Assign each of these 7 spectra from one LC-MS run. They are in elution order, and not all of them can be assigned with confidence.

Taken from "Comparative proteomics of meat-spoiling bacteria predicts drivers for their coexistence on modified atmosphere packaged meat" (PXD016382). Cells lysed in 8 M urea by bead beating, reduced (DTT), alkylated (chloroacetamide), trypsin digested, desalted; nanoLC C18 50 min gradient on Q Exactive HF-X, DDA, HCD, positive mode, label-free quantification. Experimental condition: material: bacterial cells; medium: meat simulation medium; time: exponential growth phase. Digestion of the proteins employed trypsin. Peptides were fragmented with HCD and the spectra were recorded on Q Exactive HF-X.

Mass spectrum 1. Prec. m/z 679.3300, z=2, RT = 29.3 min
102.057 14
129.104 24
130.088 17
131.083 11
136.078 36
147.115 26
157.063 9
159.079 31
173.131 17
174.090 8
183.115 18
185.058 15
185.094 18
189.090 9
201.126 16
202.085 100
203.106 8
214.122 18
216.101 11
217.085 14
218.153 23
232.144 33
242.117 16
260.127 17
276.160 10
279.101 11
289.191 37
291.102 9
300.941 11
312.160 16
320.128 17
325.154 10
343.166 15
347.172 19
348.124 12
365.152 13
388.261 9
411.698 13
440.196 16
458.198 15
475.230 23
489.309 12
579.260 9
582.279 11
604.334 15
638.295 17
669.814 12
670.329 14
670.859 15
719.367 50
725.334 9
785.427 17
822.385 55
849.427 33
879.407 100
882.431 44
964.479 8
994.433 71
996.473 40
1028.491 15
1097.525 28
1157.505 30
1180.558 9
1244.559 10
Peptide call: ISEYGM[+31.9898]QLQEK
ID confidence: 70%
Fragment ions:
| m/z | ion |
|---|---|
| 102.057 | immonium E |
| 129.104 | y(1)-H2O |
| 130.088 | y(1)-NH3 |
| 136.078 | immonium Y |
| 147.115 | y(1) |
| 173.131 | a(2) |
| 183.115 | b(2)-H2O |
| 201.126 | b(2) |
| 276.160 | y(2) |
| 312.160 | b(3)-H2O |
| 475.230 | b(4)-H2O |
| 579.260 | y(9)(2+) |
| 670.329 | precursor-H2O(2+) |
| 1028.491 | y(8) |
| 1157.505 | y(9) |
| 1244.559 | y(10) |

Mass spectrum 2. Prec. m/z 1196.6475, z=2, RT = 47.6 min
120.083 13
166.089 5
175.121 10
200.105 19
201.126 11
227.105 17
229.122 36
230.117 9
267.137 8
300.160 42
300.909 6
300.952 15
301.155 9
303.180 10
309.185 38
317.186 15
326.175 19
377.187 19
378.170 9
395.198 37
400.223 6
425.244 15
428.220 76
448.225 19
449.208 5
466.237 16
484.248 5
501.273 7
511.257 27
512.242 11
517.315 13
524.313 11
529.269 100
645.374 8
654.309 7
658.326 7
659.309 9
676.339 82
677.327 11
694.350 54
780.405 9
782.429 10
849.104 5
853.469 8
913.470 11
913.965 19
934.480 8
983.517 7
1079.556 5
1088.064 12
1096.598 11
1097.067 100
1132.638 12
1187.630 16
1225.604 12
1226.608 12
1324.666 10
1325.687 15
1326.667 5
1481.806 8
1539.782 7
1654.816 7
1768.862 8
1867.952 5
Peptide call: VVPEVVN[+0.9840]DTIVNEEAHQTIQR as its M+1 isotope
ID confidence: 45%
Other contenders: VVPEVVNDTIVN[+0.9840]EEAHQTIQR as its M+1 isotope (45%)
Protein match: Nucleoid occlusion protein (noc, A0AAW9K825)
Fragment ions (first sequence):
| m/z | ion |
|---|---|
| 175.121 | y(1) |
| 303.180 | y(2) |
| 425.244 | b(4) |
| 517.315 | y(4) |
| 524.313 | b(5) |
| 645.374 | y(5) |
| 782.429 | y(6) |
| 853.469 | y(7) |
| 1225.604 | y(10) |
| 1226.608 | y(10)+i |
| 1324.666 | y(11) |
| 1768.862 | y(15) |

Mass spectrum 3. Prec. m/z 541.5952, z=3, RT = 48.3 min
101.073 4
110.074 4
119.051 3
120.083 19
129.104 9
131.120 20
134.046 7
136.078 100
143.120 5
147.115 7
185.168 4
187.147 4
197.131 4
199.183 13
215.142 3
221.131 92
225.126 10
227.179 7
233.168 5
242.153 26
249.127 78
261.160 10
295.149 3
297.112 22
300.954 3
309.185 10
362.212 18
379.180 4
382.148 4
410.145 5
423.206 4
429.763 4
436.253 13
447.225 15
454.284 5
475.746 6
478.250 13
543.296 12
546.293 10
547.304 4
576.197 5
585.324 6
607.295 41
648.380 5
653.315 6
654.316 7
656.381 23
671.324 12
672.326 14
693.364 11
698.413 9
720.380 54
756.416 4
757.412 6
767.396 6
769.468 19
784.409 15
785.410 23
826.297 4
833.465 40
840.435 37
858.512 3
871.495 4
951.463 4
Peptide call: MNNM[+15.9949]S[-18.0106]YSVLMHGLK
ID confidence: 30%
Other contenders: M[+15.9949]NNMSYS[-18.0106]VLMHGLK (5%)
The fragments leave the site open.
Fragment ions (first sequence):
| m/z | ion |
|---|---|
| 110.074 | immonium H |
| 129.104 | y(1)-H2O |
| 136.078 | immonium Y |
| 147.115 | y(1) |
| 454.284 | y(4) |
| 576.197 | b(5) |
| 585.324 | y(5) |
| 698.413 | y(6) |
| 826.297 | b(7) |

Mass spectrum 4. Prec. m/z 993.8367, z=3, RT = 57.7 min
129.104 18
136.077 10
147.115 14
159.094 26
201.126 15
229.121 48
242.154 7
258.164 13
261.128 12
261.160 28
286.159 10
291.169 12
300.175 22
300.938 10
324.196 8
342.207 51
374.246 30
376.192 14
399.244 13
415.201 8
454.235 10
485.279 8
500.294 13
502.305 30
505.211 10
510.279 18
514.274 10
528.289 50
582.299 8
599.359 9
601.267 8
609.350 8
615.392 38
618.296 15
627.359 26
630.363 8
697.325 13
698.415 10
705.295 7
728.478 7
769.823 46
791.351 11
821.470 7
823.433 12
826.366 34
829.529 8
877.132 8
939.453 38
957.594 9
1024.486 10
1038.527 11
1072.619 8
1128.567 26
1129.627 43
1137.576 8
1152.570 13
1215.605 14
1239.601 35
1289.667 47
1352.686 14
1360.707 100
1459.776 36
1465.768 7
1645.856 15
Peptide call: MKDQYGTTVLQTM[+15.9949]LLSNVLEDQYGSK as its M+1 isotope
ID confidence: 98%
Calculated monoisotopic mass: 2977.4413 Da; Protein match: Foldase protein PrsA (prsA, A0AAW9K2S6)
Fragment ions:
| m/z | ion |
|---|---|
| 129.104 | y(1)-H2O |
| 136.077 | immonium Y |
| 147.115 | y(1) |
| 291.169 | y(3) |
| 324.196 | internal VLE-H2O |
| 342.207 | internal VLE |
| 454.235 | y(4) |
| 582.299 | y(5) |
| 697.325 | y(6) |
| 826.366 | y(7) |
| 939.453 | y(8) |
| 1024.486 | b(9) |
| 1038.527 | y(9) |
| 1137.576 | b(10) |
| 1152.570 | y(10) |
| 1239.601 | y(11) |
| 1352.686 | y(12) |
| 1465.768 | y(13) |

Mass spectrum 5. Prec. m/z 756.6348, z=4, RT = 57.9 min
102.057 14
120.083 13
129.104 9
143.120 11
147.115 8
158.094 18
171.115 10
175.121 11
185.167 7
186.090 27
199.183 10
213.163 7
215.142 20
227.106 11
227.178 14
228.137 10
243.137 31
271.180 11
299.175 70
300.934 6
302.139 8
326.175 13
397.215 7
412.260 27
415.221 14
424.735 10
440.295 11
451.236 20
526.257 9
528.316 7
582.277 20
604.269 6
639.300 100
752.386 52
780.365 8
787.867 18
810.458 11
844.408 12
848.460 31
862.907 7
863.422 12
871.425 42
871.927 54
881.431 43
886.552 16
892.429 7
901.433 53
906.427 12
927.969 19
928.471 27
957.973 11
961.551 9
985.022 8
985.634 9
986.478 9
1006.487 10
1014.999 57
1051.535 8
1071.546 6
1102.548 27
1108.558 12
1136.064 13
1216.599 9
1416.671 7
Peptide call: IEIAQEADHVHTDDINLGGLELGMFER as its M+1 isotope
ID confidence: 99%
Calculated monoisotopic mass: 3021.4502 Da
Fragment ions:
| m/z | ion |
|---|---|
| 102.057 | immonium E |
| 120.083 | immonium F |
| 143.120 | internal LG-CO |
| 158.094 | y(1)-NH3 |
| 171.115 | internal LG |
| 175.121 | y(1) |
| 215.142 | a(2) |
| 228.137 | internal IN |
| 243.137 | b(2) |
| 451.236 | y(3) |
| 582.277 | y(4) |
| 639.300 | y(5) |
| 752.386 | y(6) |
| 787.867 | b(14)(2+) |
| 844.408 | b(15)(2+) |
| 863.422 | y(7)-H2O |
| 881.431 | y(7) |
| 892.429 | b(16)-H2O(2+) |
| 901.433 | b(16)(2+) |
| 957.973 | b(17)(2+) |
| 986.478 | b(18)(2+) |
| 1006.487 | b(19)-NH3(2+) |
| 1014.999 | b(19)(2+) |
| 1051.535 | y(9) |
| 1071.546 | b(20)(2+) |
| 1108.558 | y(10) |
| 1136.064 | b(21)(2+) |

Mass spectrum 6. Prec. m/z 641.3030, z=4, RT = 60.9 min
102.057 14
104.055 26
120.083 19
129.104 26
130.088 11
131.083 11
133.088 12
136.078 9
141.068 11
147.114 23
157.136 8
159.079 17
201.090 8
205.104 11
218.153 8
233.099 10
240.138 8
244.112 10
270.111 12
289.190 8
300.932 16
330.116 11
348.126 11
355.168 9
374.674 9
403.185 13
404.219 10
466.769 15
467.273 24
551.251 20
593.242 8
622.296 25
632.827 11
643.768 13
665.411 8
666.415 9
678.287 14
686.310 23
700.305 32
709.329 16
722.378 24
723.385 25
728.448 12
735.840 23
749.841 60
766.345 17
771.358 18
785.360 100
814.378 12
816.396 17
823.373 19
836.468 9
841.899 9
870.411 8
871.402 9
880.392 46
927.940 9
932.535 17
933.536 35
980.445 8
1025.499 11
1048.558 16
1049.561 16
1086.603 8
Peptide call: GTEAMLAFNPDTIVALGGGSAM[+15.9949]DAAK with a calcium ion in place of two protons (+37.947 Da); the site is not settled
ID confidence: 90%
Protein match: Aldehyde-alcohol dehydrogenase (adhE, A0AAW9JXB7)
Fragment ions:
| m/z | ion |
|---|---|
| 102.057 | immonium E |
| 104.055 | immonium M |
| 120.083 | immonium F |
| 129.104 | y(1)-H2O |
| 130.088 | y(1)-NH3 |
| 131.083 | a(2) |
| 141.068 | b(2)-H2O |
| 147.114 | y(1) |
| 159.079 | b(2) |
| 218.153 | y(2) |
| 270.111 | b(3)-H2O |
| 289.190 | y(3) |
| 355.168 | y(7)(2+) |
| 374.674 | y(8)-H2O(2+) |
| 403.185 | y(9)-H2O(2+) |
| 404.219 | y(4) |
| 551.251 | y(5) |
| 622.296 | y(6) |
| 709.329 | y(7) |
| 766.345 | y(8) |
| 814.378 | y(17)(2+) |
| 816.396 | y(10)-CH4SO |
| 823.373 | y(9) |
| 871.402 | y(18)(2+) |
| 880.392 | y(10) |
| 980.445 | y(20)(2+) |

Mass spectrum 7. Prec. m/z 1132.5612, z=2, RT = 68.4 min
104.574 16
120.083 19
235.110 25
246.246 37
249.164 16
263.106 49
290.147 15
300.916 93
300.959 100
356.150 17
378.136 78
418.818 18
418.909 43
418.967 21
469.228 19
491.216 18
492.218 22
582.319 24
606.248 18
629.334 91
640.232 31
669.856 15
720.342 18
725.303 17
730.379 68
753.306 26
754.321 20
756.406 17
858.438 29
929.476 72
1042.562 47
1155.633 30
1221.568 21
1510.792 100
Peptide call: DFDFDLPEELIAQTPLEDR as its M+1 isotope
ID confidence: 99%
Calculated monoisotopic mass: 2262.0692 Da; Protein match: S-adenosylmethionine:tRNA ribosyltransferase-isomerase (queA, A0AAW9K4V4)
Fragment ions:
| m/z | ion |
|---|---|
| 120.083 | immonium F |
| 235.110 | a(2) |
| 263.106 | b(2) |
| 290.147 | y(2) |
| 356.150 | internal PEE |
| 378.136 | b(3) |
| 491.216 | internal DFDL |
| 582.319 | internal PEELI |
| 629.334 | y(5) |
| 640.232 | b(5) |
| 730.379 | y(6) |
| 753.306 | b(6) |
| 858.438 | y(7) |
| 929.476 | y(8) |
| 1042.562 | y(9) |
| 1155.633 | y(10) |
| 1510.792 | y(13) |